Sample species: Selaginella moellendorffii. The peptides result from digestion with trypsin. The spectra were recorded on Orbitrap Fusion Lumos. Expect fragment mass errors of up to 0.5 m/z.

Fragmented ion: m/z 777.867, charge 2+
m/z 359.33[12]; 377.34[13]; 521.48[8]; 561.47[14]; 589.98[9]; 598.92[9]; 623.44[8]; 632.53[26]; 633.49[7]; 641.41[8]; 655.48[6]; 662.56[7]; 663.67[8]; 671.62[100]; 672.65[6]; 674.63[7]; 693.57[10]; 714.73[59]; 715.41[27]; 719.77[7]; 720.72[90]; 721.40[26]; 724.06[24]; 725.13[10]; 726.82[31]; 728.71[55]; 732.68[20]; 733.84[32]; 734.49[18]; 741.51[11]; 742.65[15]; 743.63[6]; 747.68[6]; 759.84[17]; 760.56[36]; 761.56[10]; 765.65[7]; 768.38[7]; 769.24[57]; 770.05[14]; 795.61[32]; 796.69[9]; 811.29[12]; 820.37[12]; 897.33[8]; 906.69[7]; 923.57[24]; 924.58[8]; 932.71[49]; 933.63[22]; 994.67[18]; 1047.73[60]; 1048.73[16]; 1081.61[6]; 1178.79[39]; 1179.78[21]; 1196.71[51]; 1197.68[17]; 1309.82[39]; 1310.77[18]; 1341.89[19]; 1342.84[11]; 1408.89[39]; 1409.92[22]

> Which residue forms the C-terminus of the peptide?
Residue: lysine (K).

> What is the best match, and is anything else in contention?
VNYMDHYASDLVK 99%

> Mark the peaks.
y5	561.47
y6	632.53
y7	795.61
y8	932.71
y9	1047.73
y10	1178.79
y11	1341.89
y11²⁺	671.62
y12²⁺	728.71
b3	377.34
b5	623.44
b6	760.56
b7	923.57
b8	994.67
b9	1081.61
b10	1196.71
b10²⁺	598.92
b11	1309.82
b11²⁺	655.48
b12	1408.89
y11-H2O²⁺	662.56
y12-H2O²⁺	719.77
b3-H2O	359.33
b7-NH3	906.69
y10²⁺ or b10-H2O²⁺	589.98
precursor-H2O²⁺	769.24
y6 isotope	633.49
b6 isotope	761.56
y7 isotope	796.69
b7 isotope	924.58
y8 isotope	933.63
y9 isotope	1048.73
y10 isotope	1179.78
b10 isotope	1197.68
b11 isotope	1310.77
y11 isotope	1342.84
b12 isotope	1409.92

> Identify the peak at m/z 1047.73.
Ion y9 is the peak at m/z 1047.73: the last 9 residues (DHYASDLVK), charge 1+.

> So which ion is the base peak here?
The peak at m/z 671.62 belongs to y11²⁺, i.e. the last 11 residues (YMDHYASDLVK), charge 2+.

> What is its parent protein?
phosphoglucomutase (alpha-D-glucose-1,6-bisphosphate-dependent) (SELMODRAFT_118454, D8SJK1), residues 184 to 196 (shared; other genes: 1).